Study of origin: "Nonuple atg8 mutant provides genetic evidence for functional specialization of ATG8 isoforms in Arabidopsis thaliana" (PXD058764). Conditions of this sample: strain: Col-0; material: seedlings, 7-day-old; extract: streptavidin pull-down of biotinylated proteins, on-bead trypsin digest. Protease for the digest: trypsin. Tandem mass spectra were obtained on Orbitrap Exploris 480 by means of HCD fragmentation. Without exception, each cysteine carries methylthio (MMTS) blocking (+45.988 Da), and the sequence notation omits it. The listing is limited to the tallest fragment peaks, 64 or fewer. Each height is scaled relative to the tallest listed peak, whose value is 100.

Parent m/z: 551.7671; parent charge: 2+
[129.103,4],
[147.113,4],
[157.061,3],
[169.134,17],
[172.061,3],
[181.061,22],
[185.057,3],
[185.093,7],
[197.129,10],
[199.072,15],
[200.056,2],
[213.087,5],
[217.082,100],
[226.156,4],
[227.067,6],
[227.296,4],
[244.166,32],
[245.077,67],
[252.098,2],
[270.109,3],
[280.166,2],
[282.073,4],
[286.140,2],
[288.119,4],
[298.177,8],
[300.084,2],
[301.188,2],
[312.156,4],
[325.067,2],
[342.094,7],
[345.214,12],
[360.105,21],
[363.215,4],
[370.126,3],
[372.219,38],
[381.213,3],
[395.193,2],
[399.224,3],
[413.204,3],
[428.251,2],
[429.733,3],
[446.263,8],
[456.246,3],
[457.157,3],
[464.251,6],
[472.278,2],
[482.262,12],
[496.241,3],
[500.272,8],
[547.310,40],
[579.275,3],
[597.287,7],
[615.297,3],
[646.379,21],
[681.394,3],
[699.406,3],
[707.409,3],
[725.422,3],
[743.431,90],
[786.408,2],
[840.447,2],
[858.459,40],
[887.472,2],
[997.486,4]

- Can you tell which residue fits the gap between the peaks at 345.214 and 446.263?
  Gap of 101.049 observed, consistent with residue mass 101.048 for threonine (T).

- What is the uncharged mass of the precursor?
  Taking the proton mass 1.00728 off the m/z and then multiplying by 2 gives 1101.520 Da.

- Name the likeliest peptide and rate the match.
  DEDPVTTTPK
Posterior probability: 99%

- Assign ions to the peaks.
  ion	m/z
a(2)	217.08
y(7)	743.43
b(2)	245.08
y(8)	858.46
y(5)	547.31
y(7)++	372.22
y(2)	244.17
y(6)	646.38
b(3)	360.11
int(PV-CO)	169.13
y(3)	345.21
int(PV)	197.13
int(PVT)	298.18
int(PVTTT)	500.27
y(4)	446.26
int(DP-CO)	185.09
b(3)-H2O	342.09
b(2)-H2O	227.07
int(DP)	213.09
y(7)-H2O++	363.22
y(1)	147.11
int(DPV)	312.16
y(1)-H2O	129.10
y(2)-H2O	226.16
int(DPVT)	413.20
y(7)-H2O	725.42
b(4)	457.16
y(8)++	429.73
int(PVTT)	399.22
int(PVT-H2O)	280.17
y(4)-H2O	428.25
y(8)-H2O	840.45